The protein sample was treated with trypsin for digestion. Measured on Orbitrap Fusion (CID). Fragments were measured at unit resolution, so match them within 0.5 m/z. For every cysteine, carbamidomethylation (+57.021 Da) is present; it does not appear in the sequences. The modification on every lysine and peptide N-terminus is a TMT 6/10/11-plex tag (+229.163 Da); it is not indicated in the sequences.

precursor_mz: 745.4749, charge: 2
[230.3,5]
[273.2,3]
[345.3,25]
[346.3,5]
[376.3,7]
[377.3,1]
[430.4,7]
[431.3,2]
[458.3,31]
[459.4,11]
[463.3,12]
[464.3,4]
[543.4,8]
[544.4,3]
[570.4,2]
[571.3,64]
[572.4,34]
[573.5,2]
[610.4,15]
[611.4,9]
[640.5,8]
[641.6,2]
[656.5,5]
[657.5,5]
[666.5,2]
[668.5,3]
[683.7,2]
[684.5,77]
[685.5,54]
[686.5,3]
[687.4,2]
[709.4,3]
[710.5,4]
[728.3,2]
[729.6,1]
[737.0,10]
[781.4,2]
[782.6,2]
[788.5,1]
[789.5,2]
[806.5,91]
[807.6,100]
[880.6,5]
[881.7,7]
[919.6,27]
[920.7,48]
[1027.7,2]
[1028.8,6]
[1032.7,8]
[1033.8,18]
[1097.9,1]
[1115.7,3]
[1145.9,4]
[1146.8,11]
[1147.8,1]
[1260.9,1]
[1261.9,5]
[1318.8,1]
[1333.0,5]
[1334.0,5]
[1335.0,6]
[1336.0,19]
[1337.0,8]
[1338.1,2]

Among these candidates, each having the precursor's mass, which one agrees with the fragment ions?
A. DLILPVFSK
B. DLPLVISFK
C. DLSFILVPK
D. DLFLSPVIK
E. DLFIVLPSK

Which one? A, DLILPVFSK. Matched b and y ions per candidate: 16 for A, 9 for B, 8 for C, 7 for D and 8 for E.

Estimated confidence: very strong
Peaks accounted for:
376.3	y1
463.3	y2
610.4	y3
709.4	y4
806.5	y5
919.6	y6
1032.7	y7
1145.9	y8
345.3	b1
458.3	b2
571.3	b3
684.5	b4
880.6	b6
1027.7	b7
788.5	y5-18
666.5	b4-18
430.4	a2
543.4	a3
656.5	a4
377.3	y1 13C
459.4	b2 13C
464.3	y2 13C